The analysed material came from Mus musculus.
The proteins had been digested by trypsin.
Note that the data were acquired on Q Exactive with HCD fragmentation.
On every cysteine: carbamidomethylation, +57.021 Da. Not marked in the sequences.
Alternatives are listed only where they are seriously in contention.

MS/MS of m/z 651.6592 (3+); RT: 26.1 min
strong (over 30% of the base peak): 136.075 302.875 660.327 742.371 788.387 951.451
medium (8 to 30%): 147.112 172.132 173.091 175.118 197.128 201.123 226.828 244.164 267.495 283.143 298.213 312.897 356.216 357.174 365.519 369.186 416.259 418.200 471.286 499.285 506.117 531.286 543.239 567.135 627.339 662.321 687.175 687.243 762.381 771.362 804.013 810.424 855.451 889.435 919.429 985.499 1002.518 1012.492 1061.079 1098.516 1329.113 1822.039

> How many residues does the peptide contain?
Its length is 16 residues.

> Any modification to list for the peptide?
None to report.

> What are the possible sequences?
AKADIQDIFYQEDQIR
Reliability: 99%
Next best: none close

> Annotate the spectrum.
imm. Y at 136.075 | y1 at 175.118 | int DIQ at 357.174 | y3 at 416.259 | a5 at 471.286 | b5 at 499.285 | y4 at 531.286 | b6 at 627.339 | y5 at 660.327 | b7 at 742.371 | y6-17 at 771.362 | y6 at 788.387 | b8 at 855.451 | y7 at 951.451 | b9-17 at 985.499 | b9 at 1002.518 | y8 at 1098.516

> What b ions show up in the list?
b5, b6, b7, b8 and b9.

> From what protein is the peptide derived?
Small ribosomal subunit protein mS23 (Mrps23, Q8VE22), residues 56 to 71.